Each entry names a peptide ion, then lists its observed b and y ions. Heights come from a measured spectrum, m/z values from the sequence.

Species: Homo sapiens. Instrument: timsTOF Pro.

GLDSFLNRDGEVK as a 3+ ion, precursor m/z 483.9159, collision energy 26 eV
246.181	79	y2
432.245	50	y4
465.754	62	y8^2
520.240	38	b5
539.288	4	y9^2
547.272	20	y5
582.804	28	y10^2
640.318	100	y11^2
703.373	23	y6
817.416	29	y7
903.468	21	b8
930.500	38	y8
1018.495	38	b9
1077.569	14	y9

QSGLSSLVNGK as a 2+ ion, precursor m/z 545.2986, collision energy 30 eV
216.098	17	b2
273.119	25	b3
318.177	43	y3
417.246	40	y4
530.330	19	y5
617.362	42	y6
673.352	3	b7
704.394	100	y7
817.478	25	y8
874.499	40	y9
943.484	23	b10
961.531	28	y10

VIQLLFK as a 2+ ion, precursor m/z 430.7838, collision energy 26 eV
294.181	100	y2
407.265	11	y3
520.349	46	y4
648.408	86	y5
761.492	42	y6

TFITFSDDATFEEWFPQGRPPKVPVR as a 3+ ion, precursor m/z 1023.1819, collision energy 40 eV
249.123	100	b2
362.207	70	b3
371.240	65	y3
463.255	94	b4
503.319	85	y9^2
615.875	41	y11^2
782.449	53	y13^2
792.509	25	y7
812.383	53	b7
911.492	45	y15^2
998.447	8	b9
1035.550	55	y17^2
1071.068	85	y18^2
1128.582	58	y19^2
1138.518	80	b19^2
1186.095	81	y20^2
1229.611	56	y21^2
1303.145	92	y22^2
1353.669	39	y23^2
1410.211	75	y24^2

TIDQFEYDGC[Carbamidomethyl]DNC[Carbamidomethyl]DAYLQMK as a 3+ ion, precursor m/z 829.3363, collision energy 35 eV
278.153	57	y2
330.166	76	b3
406.212	43	y3
458.225	100	b4
514.731	58	y8^2
519.296	45	y4
605.293	50	b5
682.359	44	y5
709.281	93	y11^2
734.336	56	b6
737.792	70	y12^2
753.396	57	y6
795.305	65	y13^2
868.423	56	y7
876.837	90	y14^2
897.399	48	b7
1012.426	42	b8
1028.454	77	y8
1069.447	28	b9
1136.435	44	y18^2
1142.497	43	y9
1257.524	73	y10
1474.576	53	y12

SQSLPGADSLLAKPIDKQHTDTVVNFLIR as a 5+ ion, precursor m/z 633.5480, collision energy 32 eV
216.098	70	b2
274.681	85	y4^2
288.203	84	y2
303.130	100	b3
401.287	42	y3
416.214	53	b4
513.267	57	b5
548.355	67	y4
662.398	47	y5
761.467	62	y6
785.939	63	y13^2
899.994	75	y15^2
948.521	53	y16^2
961.583	81	y8
1044.558	35	b20^2
1076.610	30	y9
1102.071	63	b21^2
1177.658	57	y10

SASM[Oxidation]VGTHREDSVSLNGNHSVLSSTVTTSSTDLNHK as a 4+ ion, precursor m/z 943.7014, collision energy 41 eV
398.215	57	y3
451.222	30	y8^2
501.746	100	y9^2
511.299	53	y4
552.270	66	y10^2
601.804	70	y11^2
626.326	35	y5
687.309	64	b13^2
727.373	48	y6
730.825	7	b14^2
787.340	64	b8
787.367	99	b15^2
814.405	56	y7
844.389	91	b16^2
872.900	56	b17^2
901.437	42	y8
929.921	44	b18^2
1002.485	30	y9
1103.533	83	y10
1191.559	59	b23^2
1202.601	37	y11
1235.075	47	b24^2

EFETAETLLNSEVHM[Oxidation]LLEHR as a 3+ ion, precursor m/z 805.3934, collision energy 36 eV
277.118	28	b2
312.178	30	y2
406.161	32	b3
441.220	42	y3
476.245	54	y7^2
507.209	33	b4
554.305	34	y4
578.246	13	b5
590.301	46	y9^2
633.817	61	y10^2
667.389	40	y5
690.838	65	y11^2
707.288	29	b6
747.380	30	y12^2
803.922	43	y13^2
814.424	26	y6
854.446	43	y14^2
918.967	100	y15^2
921.420	39	b8
951.483	28	y7
954.486	48	y16^2
1005.010	62	y17^2
1034.504	10	b9
1050.551	18	y8
1069.531	39	y18^2
1143.065	37	y19^2
1266.626	17	y10

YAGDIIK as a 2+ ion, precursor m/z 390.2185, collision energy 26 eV
260.197	53	y2
373.281	57	y3
407.156	46	b4
488.308	100	y4
545.329	74	y5
616.366	38	y6

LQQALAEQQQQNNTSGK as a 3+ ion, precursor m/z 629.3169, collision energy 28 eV
242.150	51	b2
291.166	30	y3
370.208	41	b3
392.214	34	y4
438.712	65	y8^2
441.246	35	b4
502.741	46	y9^2
506.257	35	y5
554.330	100	b5
566.771	61	y10^2
620.300	54	y6
625.367	35	b6
631.292	28	y11^2
666.811	30	y12^2
723.353	48	y13^2
748.358	52	y7
754.409	39	b7
822.900	52	y15^2
876.417	4	y8
882.468	31	b8
1004.476	29	y9
1132.534	40	y10

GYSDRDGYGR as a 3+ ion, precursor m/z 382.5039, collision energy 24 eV
232.140	7	y2
362.180	15	y6^2
376.154	19	b7^2
395.204	11	y3
419.694	22	y7^2
452.225	39	y4
463.210	100	y8^2
544.741	10	y9^2
567.252	19	y5
579.252	3	b5
694.279	8	b6
751.301	18	b7

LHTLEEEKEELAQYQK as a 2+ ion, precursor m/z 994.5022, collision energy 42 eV
352.198	97	b3
438.235	45	y3
465.282	82	b4
750.414	14	y6
1008.500	100	y8
1136.595	99	y9
1238.590	36	b10

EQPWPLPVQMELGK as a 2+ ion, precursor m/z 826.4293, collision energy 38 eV
258.108	62	b2
355.161	69	b3
446.261	75	y4
541.241	65	b4
638.293	100	b5
751.377	88	b6
901.481	61	y8
1111.618	60	y10
1394.750	42	y12

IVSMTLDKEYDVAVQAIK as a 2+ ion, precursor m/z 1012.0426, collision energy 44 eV
300.192	79	b3
331.234	59	y3
459.293	100	y4
532.280	63	b5
728.466	64	y7
760.391	78	b7
1006.557	58	y9
1017.529	85	b9